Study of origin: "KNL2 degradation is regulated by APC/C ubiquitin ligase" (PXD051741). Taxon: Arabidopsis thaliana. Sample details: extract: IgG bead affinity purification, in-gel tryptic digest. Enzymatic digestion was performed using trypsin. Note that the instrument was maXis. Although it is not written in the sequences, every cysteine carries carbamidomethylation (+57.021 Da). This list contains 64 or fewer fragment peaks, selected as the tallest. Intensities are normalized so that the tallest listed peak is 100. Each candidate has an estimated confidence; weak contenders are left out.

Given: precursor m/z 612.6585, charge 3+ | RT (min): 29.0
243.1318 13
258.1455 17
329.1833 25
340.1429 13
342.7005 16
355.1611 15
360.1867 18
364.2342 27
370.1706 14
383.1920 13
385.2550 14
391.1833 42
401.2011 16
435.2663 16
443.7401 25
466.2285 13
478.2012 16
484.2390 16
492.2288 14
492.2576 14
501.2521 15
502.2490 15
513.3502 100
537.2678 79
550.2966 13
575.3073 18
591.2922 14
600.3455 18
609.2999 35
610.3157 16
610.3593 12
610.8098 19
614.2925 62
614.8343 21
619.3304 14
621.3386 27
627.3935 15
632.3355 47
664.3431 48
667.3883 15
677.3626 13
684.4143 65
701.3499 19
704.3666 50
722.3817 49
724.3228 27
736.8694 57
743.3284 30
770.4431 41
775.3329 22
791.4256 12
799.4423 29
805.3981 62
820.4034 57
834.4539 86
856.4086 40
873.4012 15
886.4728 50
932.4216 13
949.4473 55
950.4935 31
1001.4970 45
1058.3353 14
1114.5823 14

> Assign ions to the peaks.
y4 = 513.3502 | y5 = 627.3935 | y6 = 684.4143 | y7 = 799.4423 | y8 = 886.4728 | y8(2+) = 443.7401 | y9 = 1001.4970 | y9(2+) = 501.2521 | y10 = 1114.5823 | y13(2+) = 701.3499 | y14(2+) = 736.8694 | y15(2+) = 805.3981 | y15(3+) = 537.2678 | b3 = 364.2342 | b4 = 435.2663 | b5 = 550.2966 | b6 = 621.3386 | b7 = 722.3817 | b9 = 950.4935 | y6-NH3 = 667.3883 | b7-H2O = 704.3666 | internal DATL = 401.2011

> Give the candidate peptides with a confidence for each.
ILHADATLDSDGNPIRK 99%